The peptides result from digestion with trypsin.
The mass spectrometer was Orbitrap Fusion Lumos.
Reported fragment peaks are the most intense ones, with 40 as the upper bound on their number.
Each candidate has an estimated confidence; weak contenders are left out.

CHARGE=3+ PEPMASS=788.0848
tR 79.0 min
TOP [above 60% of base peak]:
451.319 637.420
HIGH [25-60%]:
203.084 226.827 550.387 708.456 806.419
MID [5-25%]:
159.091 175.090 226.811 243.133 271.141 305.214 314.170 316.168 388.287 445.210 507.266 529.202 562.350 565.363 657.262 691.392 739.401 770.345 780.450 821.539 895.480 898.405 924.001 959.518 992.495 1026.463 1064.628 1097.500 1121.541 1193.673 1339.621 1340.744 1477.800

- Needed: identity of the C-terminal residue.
  That is lysine (K).

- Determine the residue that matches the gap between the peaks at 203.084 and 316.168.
  The gap comes to 113.084. The residue that fits is leucine or isoleucine (L/I), residue mass 113.084.

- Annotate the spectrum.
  {"451.319": "y1 +K[+304.2071]", "550.387": "y2 +V", "637.420": "y3 +S", "708.456": "y4 +A", "821.539": "y5 +L", "1064.628": "y7 +DQ", "1193.673": "y8 +E", "1340.744": "y9 +F", "1477.800": "y10 +H", "739.401": "y10²⁺", "924.001": "y15²⁺", "959.518": "y16²⁺ +A", "203.084": "b2 +AM", "316.168": "b3 +I", "445.210": "b4 +E", "175.090": "a2", "243.133": "internal-IE", "271.141": "internal-AGAA", "314.170": "internal-IEA", "529.202": "internal-HFED", "305.214": "whole tag"}

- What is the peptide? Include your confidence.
  AMIEAGAAAVHFEDQLASVK[+304.2071]
Confidence: very high, 99%

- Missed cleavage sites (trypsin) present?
  It has none.

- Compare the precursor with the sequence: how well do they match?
  Theoretical m/z = 788.0847, thus error = +0.1 ppm.

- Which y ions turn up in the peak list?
  y1, y2, y3, y4, y5, y7, y8, y9, y10, y15 and y16.

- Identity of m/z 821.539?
  That's y5 at m/z 821.539, in other words the last 5 residues (LASVK), charge 1+.